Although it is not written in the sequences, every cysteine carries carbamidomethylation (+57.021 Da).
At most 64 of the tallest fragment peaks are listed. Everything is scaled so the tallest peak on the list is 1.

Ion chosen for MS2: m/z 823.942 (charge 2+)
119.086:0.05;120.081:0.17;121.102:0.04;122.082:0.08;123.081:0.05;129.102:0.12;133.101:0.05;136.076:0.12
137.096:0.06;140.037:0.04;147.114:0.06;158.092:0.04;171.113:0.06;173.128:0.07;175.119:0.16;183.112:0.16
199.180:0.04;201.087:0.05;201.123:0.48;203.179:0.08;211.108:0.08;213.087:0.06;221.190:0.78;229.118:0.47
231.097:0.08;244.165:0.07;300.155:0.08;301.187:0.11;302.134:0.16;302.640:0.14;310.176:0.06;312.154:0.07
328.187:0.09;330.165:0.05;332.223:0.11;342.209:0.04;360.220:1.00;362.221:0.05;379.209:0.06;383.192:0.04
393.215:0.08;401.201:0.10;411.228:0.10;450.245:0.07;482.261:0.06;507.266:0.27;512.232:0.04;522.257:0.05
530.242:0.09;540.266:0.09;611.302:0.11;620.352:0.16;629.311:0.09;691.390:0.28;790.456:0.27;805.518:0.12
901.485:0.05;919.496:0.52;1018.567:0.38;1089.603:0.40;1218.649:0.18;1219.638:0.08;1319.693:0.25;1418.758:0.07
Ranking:
1) EVVTEAVEVAIGAGFR, firm
Monoisotopic mass: 1645.8675 Da
Share of listed intensity explained: 58%
Bonds covered: 13 of 15
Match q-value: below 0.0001
From protein: Aldo keto reductase family 1 member B4 (EmuJ_000156400, A0A087VZW9)
Measured neutral mass: 1645.869 Da
Residues the ladder does not order: E1-V2, G14-F15
Fragment matches:
119.086:0.05 "?";120.081:0.17 "Imm-F";121.102:0.04 "?";122.082:0.08 "?";123.081:0.05 "?";129.102:0.12 "?";133.101:0.05 "?";136.076:0.12 "?"
137.096:0.06 "?";140.037:0.04 "?";147.114:0.06 "?";158.092:0.04 "y1-NH3";171.113:0.06 "int. AV";173.128:0.07 "?";175.119:0.16 "y1";183.112:0.16 "?"
199.180:0.04 "?";201.087:0.05 "int. EA";201.123:0.48 "a2";203.179:0.08 "?";211.108:0.08 "b2-H2O";213.087:0.06 "int. TE-H2O";221.190:0.78 "?";229.118:0.47 "b2"
231.097:0.08 "int. TE";244.165:0.07 "?";300.155:0.08 "int. EAV";301.187:0.11 "?";302.134:0.16 "int. TEA";302.640:0.14 "?";310.176:0.06 "b3-H2O";312.154:0.07 "int. VTE-H2O"
328.187:0.09 "b3";330.165:0.05 "int. VTE";332.223:0.11 "?";342.209:0.04 "?";360.220:1.00 "?";362.221:0.05 "?";379.209:0.06 "y3";383.192:0.04 "?"
393.215:0.08 "?";401.201:0.10 "int. VTEA";411.228:0.10 "?";450.245:0.07 "y4";482.261:0.06 "?";507.266:0.27 "y5";512.232:0.04 "?";522.257:0.05 "?"
530.242:0.09 "?";540.266:0.09 "b5-H2O";611.302:0.11 "b6-H2O";620.352:0.16 "y6";629.311:0.09 "b6";691.390:0.28 "y7";790.456:0.27 "y8";805.518:0.12 "?"
901.485:0.05 "y9-H2O";919.496:0.52 "y9";1018.567:0.38 "y10";1089.603:0.40 "y11";1218.649:0.18 "y12";1219.638:0.08 "?";1319.693:0.25 "y13";1418.758:0.07 "y14"

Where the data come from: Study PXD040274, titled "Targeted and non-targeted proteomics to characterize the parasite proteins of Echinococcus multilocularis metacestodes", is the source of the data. Derived from Echinococcus multilocularis. Cleavage enzyme: trypsin. MS2 fragmentation method: HCD.